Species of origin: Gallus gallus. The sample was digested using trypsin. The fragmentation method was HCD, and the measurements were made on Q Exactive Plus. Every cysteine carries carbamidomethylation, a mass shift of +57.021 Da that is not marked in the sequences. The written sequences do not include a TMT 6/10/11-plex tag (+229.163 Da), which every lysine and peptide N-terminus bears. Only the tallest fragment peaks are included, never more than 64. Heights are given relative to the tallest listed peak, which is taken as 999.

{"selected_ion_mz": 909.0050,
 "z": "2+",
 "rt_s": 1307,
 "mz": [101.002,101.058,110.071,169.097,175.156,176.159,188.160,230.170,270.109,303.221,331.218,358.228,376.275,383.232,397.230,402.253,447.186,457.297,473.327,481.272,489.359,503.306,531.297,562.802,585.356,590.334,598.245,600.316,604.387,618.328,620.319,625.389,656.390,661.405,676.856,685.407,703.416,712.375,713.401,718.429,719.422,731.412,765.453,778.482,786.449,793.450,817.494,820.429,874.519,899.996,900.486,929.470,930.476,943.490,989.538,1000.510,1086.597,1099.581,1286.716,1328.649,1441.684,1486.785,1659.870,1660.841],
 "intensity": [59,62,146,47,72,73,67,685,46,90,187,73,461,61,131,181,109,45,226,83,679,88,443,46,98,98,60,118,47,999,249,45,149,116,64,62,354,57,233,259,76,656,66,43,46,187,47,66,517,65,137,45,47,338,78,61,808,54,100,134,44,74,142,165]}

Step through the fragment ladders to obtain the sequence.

Taking the precursor at m/z 909.0050 with its charge of 2+, we get a neutral mass of 1815.995 Da.

For the y series, read from the C-terminus and start from water plus a proton (19.018):
y1 376.275: +357.257 = K(+229.16)
y2 489.359: +113.084 = L/I
y3 604.387: +115.028 = D
y4 661.405: +57.018 = G
y5 718.429: +57.024 = G
y6 817.494: +99.065 = V
y7 874.519: +57.025 = G
y8 989.538: +115.019 = D
y9 1086.597: +97.059 = P
y11 1286.716: +200.119 = possibly L/I + S, or T + V
y13 1486.785: +200.069 = possibly A + E
End of the y ladder to MH+: 330.22 = T with the terminal +229.16

Stepping through the b ions from the N-terminus, beginning from a proton (1.007):
b1 331.218: +330.211 = T with the terminal +229.16
b2 402.253: +71.035 = A
b3 531.297: +129.044 = E
b4 618.328: +87.031 = S
b5 731.412: +113.084 = L/I
b7 943.490: +212.078 = possibly D + P
b8 1000.510: +57.020 = G
b9 1099.581: +99.071 = V
b(n) 1328.649: +229.068 = possibly D + N
Going from the last b ion to the whole peptide (MH+ minus water): 470.34 = possibly K(+229.16) + L/I

Matched to TAESIPDGVGGDIK, 1815.998 Da calc. The mass differences alone cannot distinguish L from I.

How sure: near certain
Marked peaks: 230.170: intact tag, 270.109: internal PDG, 303.221: a1, 331.218: b1, 376.275: y1, 402.253: b2, 489.359: y2, 503.306: a3, 531.297: b3, 590.334: a4, 600.316: b4-H2O, 604.387: y3, 618.328: b4, 661.405: y4, 703.416: a5, 713.401: b5-H2O, 718.429: y5, 731.412: b5, 817.494: y6, 874.519: y7, 899.996: prec-H2O++, 900.486: prec-NH3++, 943.490: b7, 989.538: y8, 1000.510: b8, 1086.597: y9, 1099.581: b9, 1286.716: y11, 1328.649: b12, 1486.785: y13